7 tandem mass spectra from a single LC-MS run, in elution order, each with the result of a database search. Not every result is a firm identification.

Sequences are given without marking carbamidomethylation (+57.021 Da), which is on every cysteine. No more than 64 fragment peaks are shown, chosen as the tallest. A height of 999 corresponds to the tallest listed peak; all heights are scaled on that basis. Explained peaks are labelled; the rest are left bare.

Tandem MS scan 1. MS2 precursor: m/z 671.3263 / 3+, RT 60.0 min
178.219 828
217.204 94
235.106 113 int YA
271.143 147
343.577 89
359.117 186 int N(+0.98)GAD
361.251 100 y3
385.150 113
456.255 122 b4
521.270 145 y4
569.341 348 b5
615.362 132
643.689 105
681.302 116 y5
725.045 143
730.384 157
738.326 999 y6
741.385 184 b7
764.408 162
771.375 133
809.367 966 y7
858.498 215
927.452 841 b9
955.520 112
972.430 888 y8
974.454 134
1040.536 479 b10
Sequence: AK(+114.04)AALN(+0.98)GADIYAGCCTLK, 0.90
Taxon: Homo sapiens
Residues the ladder does not order: A1-A4, N6-G7, A8-D9, T16-K18

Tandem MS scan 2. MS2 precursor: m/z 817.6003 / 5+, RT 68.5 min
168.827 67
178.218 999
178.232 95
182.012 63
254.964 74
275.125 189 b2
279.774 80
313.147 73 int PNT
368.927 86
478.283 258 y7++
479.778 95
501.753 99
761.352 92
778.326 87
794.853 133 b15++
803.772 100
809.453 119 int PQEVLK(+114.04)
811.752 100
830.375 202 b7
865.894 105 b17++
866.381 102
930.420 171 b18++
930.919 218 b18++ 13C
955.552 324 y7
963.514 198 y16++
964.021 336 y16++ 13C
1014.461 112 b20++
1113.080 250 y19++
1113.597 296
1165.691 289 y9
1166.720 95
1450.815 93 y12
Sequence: HHPSNKEEEGLAN(+0.98)GSAAEPAMPNTYGVEPLPQEVLK(+114.04)K, 0.60 / HHPSN(+0.98)KEEEGLANGSAAEPAMPNTYGVEPLPQEVLK(+114.04)K, 0.30
Taxon: Homo sapiens

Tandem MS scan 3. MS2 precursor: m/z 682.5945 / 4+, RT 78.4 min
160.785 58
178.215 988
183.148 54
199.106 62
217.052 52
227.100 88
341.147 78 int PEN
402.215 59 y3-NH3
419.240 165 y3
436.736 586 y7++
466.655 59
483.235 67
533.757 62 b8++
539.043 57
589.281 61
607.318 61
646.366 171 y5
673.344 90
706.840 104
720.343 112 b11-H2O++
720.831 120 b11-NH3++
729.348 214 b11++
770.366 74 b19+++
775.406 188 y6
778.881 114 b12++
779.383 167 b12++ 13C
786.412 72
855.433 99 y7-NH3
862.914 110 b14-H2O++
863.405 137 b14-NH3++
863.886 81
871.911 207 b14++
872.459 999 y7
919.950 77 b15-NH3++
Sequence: QK(+114.04)FEAHPNDLYVEGLPENIPFR, 0.90
Taxon: Homo sapiens
Cleavage: one end was not made by the enzyme
Residues the ladder does not order: Q1-N8, D9-Y11, E13-G14, N18-I19, P20-R22

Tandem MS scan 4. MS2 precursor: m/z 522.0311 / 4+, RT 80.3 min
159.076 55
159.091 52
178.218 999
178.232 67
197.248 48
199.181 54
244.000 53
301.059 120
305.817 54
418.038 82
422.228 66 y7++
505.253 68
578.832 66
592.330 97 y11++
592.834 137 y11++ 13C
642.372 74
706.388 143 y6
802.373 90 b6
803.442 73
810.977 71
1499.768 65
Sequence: AK(+114.04)EMDLVGLGLHPLFSSR selected as M+1, 0.60

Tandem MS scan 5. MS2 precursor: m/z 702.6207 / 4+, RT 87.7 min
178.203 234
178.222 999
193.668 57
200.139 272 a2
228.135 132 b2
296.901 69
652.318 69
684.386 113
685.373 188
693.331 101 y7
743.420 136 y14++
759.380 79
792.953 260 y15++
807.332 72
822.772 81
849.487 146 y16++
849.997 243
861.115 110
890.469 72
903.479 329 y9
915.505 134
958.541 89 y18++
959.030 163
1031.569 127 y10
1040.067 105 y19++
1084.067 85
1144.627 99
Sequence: NLN(+0.98)GK(+114.04)SYSMIVNNLLKPISVEGSSK, 0.85
Taxon: Homo sapiens
Residues the ladder does not order: N1-L2, N3-S6, S8-M9, N12-L15, P17-I18, S19-K25

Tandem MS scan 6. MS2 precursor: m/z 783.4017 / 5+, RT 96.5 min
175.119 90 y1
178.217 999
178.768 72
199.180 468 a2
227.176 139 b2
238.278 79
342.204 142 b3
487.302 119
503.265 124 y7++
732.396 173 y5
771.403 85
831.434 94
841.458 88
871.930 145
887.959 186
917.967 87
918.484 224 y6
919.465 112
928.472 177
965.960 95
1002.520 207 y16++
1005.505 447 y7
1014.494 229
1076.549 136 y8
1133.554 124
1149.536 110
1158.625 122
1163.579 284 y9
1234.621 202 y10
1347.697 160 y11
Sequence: LLDVLSGHEGPISGLCFNPMK(+114.04)SVLASASWDK(+114.04)TVR, 0.35

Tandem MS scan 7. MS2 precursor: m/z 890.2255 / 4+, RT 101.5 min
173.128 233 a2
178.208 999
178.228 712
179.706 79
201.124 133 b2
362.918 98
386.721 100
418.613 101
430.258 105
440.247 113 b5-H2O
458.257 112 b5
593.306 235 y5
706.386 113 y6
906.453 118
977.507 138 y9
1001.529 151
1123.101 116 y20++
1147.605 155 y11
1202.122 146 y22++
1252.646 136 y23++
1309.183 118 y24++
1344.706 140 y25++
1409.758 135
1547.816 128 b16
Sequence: SLTGVVNAQALTSAFSPHTKPW(+3.99)IGLAEALGTLM(+15.99)R, 0.35

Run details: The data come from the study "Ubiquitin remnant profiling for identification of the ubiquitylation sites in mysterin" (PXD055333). Biological source: Homo sapiens. Conditions of this sample: strain: HEK293T; material: cells; genotype: mysterin RING finger mutant (H4014N) overexpression; extract: K-ε-GG ubiquitin remnant peptide enrichment. Enzyme: trypsin. Instrument and fragmentation method: Orbitrap Fusion Lumos, HCD.